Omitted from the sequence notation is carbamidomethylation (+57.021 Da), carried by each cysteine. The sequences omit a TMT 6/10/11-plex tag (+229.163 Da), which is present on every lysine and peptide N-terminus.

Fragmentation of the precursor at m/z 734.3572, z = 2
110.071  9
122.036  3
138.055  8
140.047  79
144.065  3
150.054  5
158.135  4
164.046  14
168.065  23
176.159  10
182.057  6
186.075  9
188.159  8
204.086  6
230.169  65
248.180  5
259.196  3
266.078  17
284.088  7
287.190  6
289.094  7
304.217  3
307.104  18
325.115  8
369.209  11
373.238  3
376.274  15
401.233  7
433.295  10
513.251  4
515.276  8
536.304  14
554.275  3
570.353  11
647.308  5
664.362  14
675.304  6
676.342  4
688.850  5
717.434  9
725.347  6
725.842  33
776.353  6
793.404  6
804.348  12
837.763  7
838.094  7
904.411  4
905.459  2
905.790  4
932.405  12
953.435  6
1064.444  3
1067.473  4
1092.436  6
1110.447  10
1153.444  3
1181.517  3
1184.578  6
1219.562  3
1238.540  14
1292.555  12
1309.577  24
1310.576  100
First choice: GNNCEQCK, 0.99
Theoretical neutral mass: 1466.7012 Da
Protein match: Laminin subunit gamma-1 (NEMVEDRAFT_v1g119462, A7SIF3)
Protein's organism: Nematostella vectensis
Neutral mass: 1466.700 Da
Explained peaks:
230.169: cleaved tag
259.196: a1
287.190: b1
373.238: a2
376.274: y1
401.233: b2
515.276: b3
536.304: y2
647.308: a4
664.362: y3
675.304: b4
725.347: prec-H2O 2+
725.842: prec-NH3 2+
776.353: a5
793.404: y4
804.348: b5
904.411: a6
932.405: b6
953.435: y5
1064.444: a7
1067.473: y6
1092.436: b7
1181.517: y7

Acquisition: Biological source: Nematostella vectensis. Conditions of this sample: material: decellularized mesoglea (extracellular matrix). enzyme=trypsin. Analysis was carried out on Q Exactive.